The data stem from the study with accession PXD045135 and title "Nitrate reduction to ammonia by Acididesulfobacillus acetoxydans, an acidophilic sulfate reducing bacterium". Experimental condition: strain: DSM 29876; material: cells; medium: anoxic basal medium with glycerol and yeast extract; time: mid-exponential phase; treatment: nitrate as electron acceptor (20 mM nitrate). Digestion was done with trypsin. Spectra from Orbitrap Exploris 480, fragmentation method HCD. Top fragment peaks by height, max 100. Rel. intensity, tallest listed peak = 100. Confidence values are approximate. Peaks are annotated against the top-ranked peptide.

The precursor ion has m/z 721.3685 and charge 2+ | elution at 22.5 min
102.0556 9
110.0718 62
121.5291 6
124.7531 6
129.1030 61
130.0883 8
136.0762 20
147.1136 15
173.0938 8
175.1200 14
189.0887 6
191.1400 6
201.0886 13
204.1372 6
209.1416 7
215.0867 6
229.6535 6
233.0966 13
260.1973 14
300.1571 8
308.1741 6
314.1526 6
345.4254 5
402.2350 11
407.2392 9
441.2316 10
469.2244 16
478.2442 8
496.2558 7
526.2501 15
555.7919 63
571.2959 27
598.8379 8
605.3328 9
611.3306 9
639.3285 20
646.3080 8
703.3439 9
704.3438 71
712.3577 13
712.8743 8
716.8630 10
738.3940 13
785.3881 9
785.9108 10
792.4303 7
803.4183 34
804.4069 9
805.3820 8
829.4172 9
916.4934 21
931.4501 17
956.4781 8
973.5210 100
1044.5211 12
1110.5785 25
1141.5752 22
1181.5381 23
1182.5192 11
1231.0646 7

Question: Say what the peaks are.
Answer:
102.06 Imm-E
110.07 Imm-H
173.09 int. TA
175.12 y1
215.09 b2-H2O
233.10 b2
308.17 int. HGL
314.15 b3-H2O
407.24 int. VHGL
441.23 a4
469.22 b4
478.24 y4
526.25 b5
555.79 y10++
605.33 y11++
639.33 b6
704.34 y6
712.36 parent-H2O++
738.39 b7
785.39 y7-H2O
803.42 y7
916.49 y8
956.48 y9-NH3
973.52 y9
1110.58 y10

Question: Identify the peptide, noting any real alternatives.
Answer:
1. MTVHGLVPEMTAR	0.90

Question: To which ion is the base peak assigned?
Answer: m/z 973.5210 is assigned as y9, that is, the last 9 residues (GLVPEMTAR), charge 1+.

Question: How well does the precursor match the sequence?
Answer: Calculation gives m/z 721.3681, hence an error of +0.5 ppm.